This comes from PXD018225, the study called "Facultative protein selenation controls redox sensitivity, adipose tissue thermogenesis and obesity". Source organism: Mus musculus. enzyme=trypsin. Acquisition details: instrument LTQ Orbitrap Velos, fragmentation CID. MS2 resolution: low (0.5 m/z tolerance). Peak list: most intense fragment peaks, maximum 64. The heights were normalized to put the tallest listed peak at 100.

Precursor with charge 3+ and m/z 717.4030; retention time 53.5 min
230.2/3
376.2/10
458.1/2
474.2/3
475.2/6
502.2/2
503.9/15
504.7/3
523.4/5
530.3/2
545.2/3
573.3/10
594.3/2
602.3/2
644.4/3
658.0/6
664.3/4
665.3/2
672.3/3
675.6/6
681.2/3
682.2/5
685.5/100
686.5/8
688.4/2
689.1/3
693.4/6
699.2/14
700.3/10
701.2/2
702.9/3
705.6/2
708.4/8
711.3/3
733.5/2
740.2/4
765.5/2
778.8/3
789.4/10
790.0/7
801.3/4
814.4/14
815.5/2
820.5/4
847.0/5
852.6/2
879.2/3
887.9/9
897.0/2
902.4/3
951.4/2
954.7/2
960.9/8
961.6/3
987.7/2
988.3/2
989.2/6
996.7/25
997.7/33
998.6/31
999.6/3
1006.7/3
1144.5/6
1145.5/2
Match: [TMT6plex]-C[Nethylmaleimide]DVETLEWSK[TMT6plex]K[TMT6plex]
Confidence: very high
Modified residues: a TMT 6/10/11-plex tag on the N-terminus, N-ethylmaleimide on C1, a TMT 6/10/11-plex tag on K10 and a TMT 6/10/11-plex tag on K11 | Matched intensity: 22% | Bond coverage: 9 of 10 | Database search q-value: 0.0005 | Source protein: Acyl-CoA synthetase short-chain family member 3, mitochondrial (Acss3, Q14DH7) | Position in protein: 423-433
Peak identities: y1 = 376.2, b1 = 458.1, y4^2 = 503.9, a2 = 545.2, b2 = 573.3, a3 = 644.4, b3 = 672.3, y7^2 = 675.6, y2 = 733.5, y8^2 = 740.2, y9^2 = 789.4, b4 = 801.3, y3 = 820.5, y10^2 = 847.0, b10^2 = 887.9, b5 = 902.4, y4 = 1006.7, b7 = 1144.5, b7+i = 1145.5